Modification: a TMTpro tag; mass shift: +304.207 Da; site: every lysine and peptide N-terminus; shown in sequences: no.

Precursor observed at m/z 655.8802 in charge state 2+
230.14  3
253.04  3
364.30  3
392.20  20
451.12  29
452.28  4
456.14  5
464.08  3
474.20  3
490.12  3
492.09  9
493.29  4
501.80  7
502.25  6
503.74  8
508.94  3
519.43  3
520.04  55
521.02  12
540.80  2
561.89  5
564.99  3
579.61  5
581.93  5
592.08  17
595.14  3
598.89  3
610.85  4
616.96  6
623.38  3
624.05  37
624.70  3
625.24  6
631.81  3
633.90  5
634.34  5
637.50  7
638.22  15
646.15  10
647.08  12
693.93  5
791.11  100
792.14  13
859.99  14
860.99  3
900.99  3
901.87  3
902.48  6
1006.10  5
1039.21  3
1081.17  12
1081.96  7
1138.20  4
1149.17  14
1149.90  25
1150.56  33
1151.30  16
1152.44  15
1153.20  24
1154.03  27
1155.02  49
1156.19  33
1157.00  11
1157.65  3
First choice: SQPGGEK
Estimated probability: 0.95
Elemental formula: C44[13C]14H97N11[15N]4O18
Intensity explained: 35%
Cleavages seen: 4 of 6
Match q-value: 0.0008
Order not shown by the fragments: G4-E6
Annotated peaks:
ion	m/z
b1	392.20
y1	451.12
y1 iso1	452.28
a2	492.09
b2-H2O	502.25
b2	520.04
b2 iso1	521.02
b3	616.96
y5	791.11
y5 iso1	792.14
b6	859.99
b6 iso1	860.99

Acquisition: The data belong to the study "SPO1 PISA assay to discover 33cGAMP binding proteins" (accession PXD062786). Sample origin: Bacillus phage SPO1. Conditions of this sample: material: phage-infected cell lysate; extract: soluble protein after heat treatment (PISA); multiplexed conditions: buffer control, 3′3′-cGAMP 200 µM, 3′3′-cGG 200 µM; heat gradient 48–58 °C. enzyme=trypsin. How were the spectra acquired? On Orbitrap Eclipse, using CID. Fragments were measured at unit resolution, so match them within 0.5 m/z.